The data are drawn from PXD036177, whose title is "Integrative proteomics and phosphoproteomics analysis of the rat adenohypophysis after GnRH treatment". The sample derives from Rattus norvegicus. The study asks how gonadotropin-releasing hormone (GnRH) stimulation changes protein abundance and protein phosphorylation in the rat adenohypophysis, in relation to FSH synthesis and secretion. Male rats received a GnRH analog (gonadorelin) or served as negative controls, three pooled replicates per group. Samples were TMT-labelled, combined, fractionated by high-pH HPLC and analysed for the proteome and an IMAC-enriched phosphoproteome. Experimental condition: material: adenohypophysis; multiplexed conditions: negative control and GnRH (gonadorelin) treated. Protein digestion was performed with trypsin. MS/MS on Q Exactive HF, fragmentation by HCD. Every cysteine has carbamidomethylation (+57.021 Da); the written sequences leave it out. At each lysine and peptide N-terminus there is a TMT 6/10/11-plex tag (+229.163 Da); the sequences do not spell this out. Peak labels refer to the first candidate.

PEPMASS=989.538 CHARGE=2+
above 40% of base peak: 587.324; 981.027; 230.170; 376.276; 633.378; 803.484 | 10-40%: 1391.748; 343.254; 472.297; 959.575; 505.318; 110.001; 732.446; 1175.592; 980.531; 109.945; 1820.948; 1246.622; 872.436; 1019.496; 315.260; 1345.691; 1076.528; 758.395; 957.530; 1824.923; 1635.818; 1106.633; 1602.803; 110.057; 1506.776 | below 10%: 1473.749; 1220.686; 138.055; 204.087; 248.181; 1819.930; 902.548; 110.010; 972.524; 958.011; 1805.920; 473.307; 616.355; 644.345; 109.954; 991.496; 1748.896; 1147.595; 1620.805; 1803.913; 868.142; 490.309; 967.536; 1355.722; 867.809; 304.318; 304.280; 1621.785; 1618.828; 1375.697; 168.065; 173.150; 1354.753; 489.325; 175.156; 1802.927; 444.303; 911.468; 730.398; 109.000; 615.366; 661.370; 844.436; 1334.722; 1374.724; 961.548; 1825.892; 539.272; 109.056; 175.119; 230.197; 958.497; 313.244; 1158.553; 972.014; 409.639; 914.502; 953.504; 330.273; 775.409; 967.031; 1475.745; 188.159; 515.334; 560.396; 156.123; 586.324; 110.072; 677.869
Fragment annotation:
m/z 376.276: y1
m/z 505.318: y2
m/z 633.378: y3
m/z 732.446: y4
m/z 803.484: y5
m/z 902.548: y6
m/z 959.575: y7
m/z 1106.633: y8
m/z 1220.686: y9
m/z 1334.722: y10
m/z 1391.748: y11
m/z 1506.776: y12
m/z 1635.818: y13
m/z 343.254: b1
m/z 472.297: b2
m/z 587.324: b3
m/z 644.345: b4
m/z 758.395: b5
m/z 872.436: b6
m/z 1019.496: b7
m/z 1076.528: b8
m/z 1175.592: b9
m/z 1246.622: b10
m/z 1345.691: b11
m/z 1473.749: b12
m/z 1602.803: b13
m/z 615.366: y3-H2O
m/z 616.355: y3-NH3
m/z 1374.724: y11-NH3
m/z 1158.553: b9-NH3
m/z 315.260: a1
m/z 444.303: a2
m/z 730.398: a5
m/z 844.436: a6
m/z 1147.595: a9
m/z 980.531: precursor-H2O 2+
m/z 981.027: precursor-NH3 2+
m/z 230.170: intact tag
Peptide: IEDGNNFGVAVQEK [0.99]
Molecular formula: C81[13C]8H142N20[15N]2O28
Monoisotopic mass: 1977.0573 Da
Matched intensity: 73%
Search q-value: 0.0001
Neutral mass: 1977.061 Da
Stretches of unproven order: none